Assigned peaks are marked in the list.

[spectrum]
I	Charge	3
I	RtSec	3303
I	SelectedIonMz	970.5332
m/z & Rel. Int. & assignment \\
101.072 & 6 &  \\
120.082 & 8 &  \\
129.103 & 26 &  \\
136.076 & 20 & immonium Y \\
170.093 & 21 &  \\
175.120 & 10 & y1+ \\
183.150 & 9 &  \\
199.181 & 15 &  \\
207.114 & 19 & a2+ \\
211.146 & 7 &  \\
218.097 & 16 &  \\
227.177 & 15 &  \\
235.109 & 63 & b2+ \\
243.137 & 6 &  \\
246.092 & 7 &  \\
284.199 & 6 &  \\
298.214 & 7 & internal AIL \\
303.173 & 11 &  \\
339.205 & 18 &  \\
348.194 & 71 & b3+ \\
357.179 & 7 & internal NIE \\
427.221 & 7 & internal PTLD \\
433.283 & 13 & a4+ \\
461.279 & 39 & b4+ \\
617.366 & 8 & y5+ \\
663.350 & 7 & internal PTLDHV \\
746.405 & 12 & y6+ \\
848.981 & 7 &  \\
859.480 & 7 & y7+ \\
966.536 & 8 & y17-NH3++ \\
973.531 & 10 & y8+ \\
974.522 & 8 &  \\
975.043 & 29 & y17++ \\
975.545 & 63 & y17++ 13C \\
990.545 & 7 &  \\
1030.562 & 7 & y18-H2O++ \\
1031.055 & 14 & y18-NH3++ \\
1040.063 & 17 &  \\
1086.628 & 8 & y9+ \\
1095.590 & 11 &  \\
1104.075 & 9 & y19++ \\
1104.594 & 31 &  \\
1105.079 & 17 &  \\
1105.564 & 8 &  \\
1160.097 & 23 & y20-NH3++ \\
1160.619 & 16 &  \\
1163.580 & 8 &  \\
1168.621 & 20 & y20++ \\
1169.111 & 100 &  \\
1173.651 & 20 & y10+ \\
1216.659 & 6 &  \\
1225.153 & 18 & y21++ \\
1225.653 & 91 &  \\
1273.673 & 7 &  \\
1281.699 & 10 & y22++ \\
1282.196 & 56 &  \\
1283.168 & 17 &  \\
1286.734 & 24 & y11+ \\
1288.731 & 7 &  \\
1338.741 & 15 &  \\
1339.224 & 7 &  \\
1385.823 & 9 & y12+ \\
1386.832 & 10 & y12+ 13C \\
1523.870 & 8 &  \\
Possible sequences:
- YAILIEEEPTLDHVLSLNIESILER (99%)
Molecular formula: C131H213N31O43
Matched intensity: 48%
From protein: Small ribosomal subunit protein uS4 (rps4, Q6LXN0)
Species: Methanococcus maripaludis
Precursor neutral mass: 2908.578 Da
Residues whose order the peaks leave open: Y1-A2, P9-H13, S21-E24

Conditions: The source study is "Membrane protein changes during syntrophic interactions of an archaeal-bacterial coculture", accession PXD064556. The study's record names Nitratidesulfovibrio vulgaris str. Hildenborough and Methanococcus maripaludis S2. Sample conditions: material: whole cells; medium: CCMA medium, anaerobic, 37 °C; time: stationary phase. Proteins were proteolysed with trypsin. Mass spectrometer Orbitrap Exploris 480, fragmentation HCD.